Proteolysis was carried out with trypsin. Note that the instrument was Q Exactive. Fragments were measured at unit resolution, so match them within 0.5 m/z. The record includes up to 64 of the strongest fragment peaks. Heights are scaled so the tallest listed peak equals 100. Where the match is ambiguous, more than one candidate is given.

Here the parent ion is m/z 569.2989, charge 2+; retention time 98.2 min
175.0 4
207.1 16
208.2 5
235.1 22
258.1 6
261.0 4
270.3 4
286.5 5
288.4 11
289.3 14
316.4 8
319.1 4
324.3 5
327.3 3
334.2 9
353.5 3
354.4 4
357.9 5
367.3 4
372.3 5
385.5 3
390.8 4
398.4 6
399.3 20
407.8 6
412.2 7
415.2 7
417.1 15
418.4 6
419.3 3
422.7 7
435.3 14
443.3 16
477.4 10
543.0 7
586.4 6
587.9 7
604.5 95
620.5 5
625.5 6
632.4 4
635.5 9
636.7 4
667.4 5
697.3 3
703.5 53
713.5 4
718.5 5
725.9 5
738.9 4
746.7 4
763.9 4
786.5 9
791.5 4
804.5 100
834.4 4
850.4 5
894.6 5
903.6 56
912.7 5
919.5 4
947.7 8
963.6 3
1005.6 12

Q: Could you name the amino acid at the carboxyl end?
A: The residue is arginine (R).

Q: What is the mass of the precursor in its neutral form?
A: With 1.00728 as the proton mass, (m/z − 1.00728) × 2 = 1136.583 Da.

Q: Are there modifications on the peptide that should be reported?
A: The answer is no.

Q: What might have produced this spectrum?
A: SFVTVDSNLR
Probability correct: 0.99

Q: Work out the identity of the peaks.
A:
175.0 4 unassigned
207.1 16 a2
208.2 5 unassigned
235.1 22 b2
258.1 6 unassigned
261.0 4 unassigned
270.3 4 y2-18
286.5 5 unassigned
288.4 11 y2
289.3 14 unassigned
316.4 8 b3-18
319.1 4 unassigned
324.3 5 unassigned
327.3 3 unassigned
334.2 9 b3
353.5 3 unassigned
354.4 4 unassigned
357.9 5 unassigned
367.3 4 unassigned
372.3 5 unassigned
385.5 3 unassigned
390.8 4 unassigned
398.4 6 unassigned
399.3 20 unassigned
407.8 6 unassigned
412.2 7 unassigned
415.2 7 unassigned
417.1 15 unassigned
418.4 6 unassigned
419.3 3 unassigned
422.7 7 unassigned
435.3 14 b4
443.3 16 unassigned
477.4 10 unassigned
543.0 7 unassigned
586.4 6 y5-18
587.9 7 unassigned
604.5 95 y5
620.5 5 unassigned
625.5 6 unassigned
632.4 4 unassigned
635.5 9 unassigned
636.7 4 unassigned
667.4 5 unassigned
697.3 3 unassigned
703.5 53 y6
713.5 4 unassigned
718.5 5 b7-18
725.9 5 unassigned
738.9 4 unassigned
746.7 4 unassigned
763.9 4 unassigned
786.5 9 y7-18
791.5 4 unassigned
804.5 100 y7
834.4 4 unassigned
850.4 5 b8
894.6 5 unassigned
903.6 56 y8
912.7 5 unassigned
919.5 4 unassigned
947.7 8 unassigned
963.6 3 b9
1005.6 12 unassigned